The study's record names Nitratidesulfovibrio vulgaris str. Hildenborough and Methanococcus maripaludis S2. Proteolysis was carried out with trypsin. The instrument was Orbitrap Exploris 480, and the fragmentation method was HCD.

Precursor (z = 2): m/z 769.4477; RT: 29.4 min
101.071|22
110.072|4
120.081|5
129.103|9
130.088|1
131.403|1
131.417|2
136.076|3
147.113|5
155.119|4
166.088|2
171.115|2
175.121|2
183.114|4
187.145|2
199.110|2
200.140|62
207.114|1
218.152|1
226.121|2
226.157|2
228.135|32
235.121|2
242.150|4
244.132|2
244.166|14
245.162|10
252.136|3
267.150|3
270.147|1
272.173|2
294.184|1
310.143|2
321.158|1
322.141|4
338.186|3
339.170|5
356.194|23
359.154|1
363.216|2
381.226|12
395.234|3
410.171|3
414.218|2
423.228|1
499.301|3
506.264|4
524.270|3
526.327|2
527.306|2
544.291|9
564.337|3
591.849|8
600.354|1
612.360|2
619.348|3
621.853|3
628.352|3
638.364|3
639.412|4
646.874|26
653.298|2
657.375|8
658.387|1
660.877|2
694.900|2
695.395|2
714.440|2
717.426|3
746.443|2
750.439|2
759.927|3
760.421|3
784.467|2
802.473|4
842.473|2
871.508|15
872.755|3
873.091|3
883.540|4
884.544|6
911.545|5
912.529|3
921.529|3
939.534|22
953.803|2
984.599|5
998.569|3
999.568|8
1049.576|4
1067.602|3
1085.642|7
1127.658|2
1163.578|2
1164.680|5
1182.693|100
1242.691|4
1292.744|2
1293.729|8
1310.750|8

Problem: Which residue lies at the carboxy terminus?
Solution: Lysine, i.e. K.

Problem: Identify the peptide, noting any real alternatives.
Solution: NIQPTLTLLYHPK
ID confidence: confident, 99%

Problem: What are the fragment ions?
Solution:
y(1) 147.113
y(2) 244.166
y(3) 381.226
y(4) 544.291
y(5) 657.375
y(7) 871.508
y(8) 984.599
y(9) 1085.642
y(10) 1182.693
y(10)++ 591.849
y(11) 1310.750
b(2) 228.135
b(3) 356.194
y(1)-H2O 129.103
y(1)-NH3 130.088
y(2)-H2O 226.157
y(3)-H2O 363.216
y(10)-H2O 1164.680
y(11)-H2O 1292.744
y(11)-NH3 1293.729
y(11)-H2O++ 646.874
b(3)-H2O 338.186
b(3)-NH3 339.170
a(2) 200.140
PT-CO internal 171.115
PT internal 199.110
QP internal 226.121
HP internal 235.121
IQ internal 242.150
LYH internal 414.218
PTLTL internal 526.327
PTLTLL internal 639.412
Q immonium 101.071
H immonium 110.072
Y immonium 136.076
Apparently also in the isolation window: FFDKDLGTIGGIPR (2+, m/z 768.42): y(1) 175.121, y(2) 272.173, b(3) 410.171, y(5) 499.301, b(5) 653.298, y(9) 883.540, y(10) 998.569